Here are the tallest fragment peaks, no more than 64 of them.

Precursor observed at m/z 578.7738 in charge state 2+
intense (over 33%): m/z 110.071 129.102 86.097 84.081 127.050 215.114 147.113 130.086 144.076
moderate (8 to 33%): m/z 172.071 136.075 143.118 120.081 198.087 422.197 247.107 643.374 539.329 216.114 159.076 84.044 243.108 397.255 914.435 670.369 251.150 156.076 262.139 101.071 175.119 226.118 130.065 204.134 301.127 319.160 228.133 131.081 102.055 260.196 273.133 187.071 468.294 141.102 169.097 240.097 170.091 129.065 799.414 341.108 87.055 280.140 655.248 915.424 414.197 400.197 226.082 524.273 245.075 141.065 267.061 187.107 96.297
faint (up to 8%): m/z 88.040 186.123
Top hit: [Carbamidomethyl]-NADEMAAHLK (80%)
Precursor neutral mass: 1155.533 Da
Explained peaks:
  147.11 y1
  260.20 y2
  397.26 y3
  468.29 y4
  539.33 y5
  670.37 y6
  799.41 y7
  914.44 y8
  172.07 b1
  243.11 b2
  129.10 y1-H2O
  130.09 y1-NH3
  226.08 b2-NH3
  341.11 b3-NH3
  144.08 a1
  215.11 a2
  280.14 AAH internal
  84.04 imm(E-H2O)
  84.08 imm(K-NH3)
  86.10 imm(L/I)
  87.06 imm(N)
  88.04 imm(D)
  102.06 imm(E)
  110.07 imm(H)

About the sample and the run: The sample was sourced from Escherichia coli. Digestion was done with trypsin. The spectra come from Q Exactive, and fragmentation was by HCD.